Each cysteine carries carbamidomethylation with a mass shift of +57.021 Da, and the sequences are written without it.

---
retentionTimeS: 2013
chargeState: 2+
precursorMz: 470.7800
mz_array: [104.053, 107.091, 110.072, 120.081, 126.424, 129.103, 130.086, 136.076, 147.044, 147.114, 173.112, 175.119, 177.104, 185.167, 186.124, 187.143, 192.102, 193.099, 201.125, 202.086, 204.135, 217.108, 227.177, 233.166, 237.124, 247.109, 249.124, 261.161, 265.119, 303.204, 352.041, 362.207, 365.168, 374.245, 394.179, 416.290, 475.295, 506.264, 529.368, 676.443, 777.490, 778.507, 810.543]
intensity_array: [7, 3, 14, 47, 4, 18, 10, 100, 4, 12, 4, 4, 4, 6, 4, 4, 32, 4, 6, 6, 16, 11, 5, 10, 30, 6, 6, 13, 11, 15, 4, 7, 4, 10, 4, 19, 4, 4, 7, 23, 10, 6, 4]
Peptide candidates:
1. YTFLLVGK	0.99
Modified residues: none
Formula: C47H73N9O11
Theoretical neutral mass: 939.5430 Da
Error: +2.6 ppm
Explained intensity: 74%
Observed mass: 939.545 Da
Residues the ladder does not order: none
Annotation:
136.076  immonium Y
120.081  immonium F
237.124  a2
676.443  y6
416.290  y4
129.103  y1-H2O
204.135  y2
303.204  y3
261.161  FL internal
147.114  y1
265.119  b2
374.245  FLL internal
777.490  y7
130.086  y1-NH3
233.166  FL-CO internal
529.368  y5
362.207  TFL internal
247.109  b2-H2O
249.124  TF internal
227.177  LL internal
394.179  b3-H2O
186.124  y2-H2O
475.295  TFLL internal

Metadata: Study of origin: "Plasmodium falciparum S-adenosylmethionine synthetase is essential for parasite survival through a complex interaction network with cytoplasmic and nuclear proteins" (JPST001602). Recorded for this sample: organism: Plasmodium falciparum; strain: NF54; extract: streptavidin pull-down of biotinylated proteins; method: nanoLC-MS/MS Orbitrap Exploris 480 DDA positive mode. The peptides result from digestion with trypsin. The spectra were recorded with HCD fragmentation.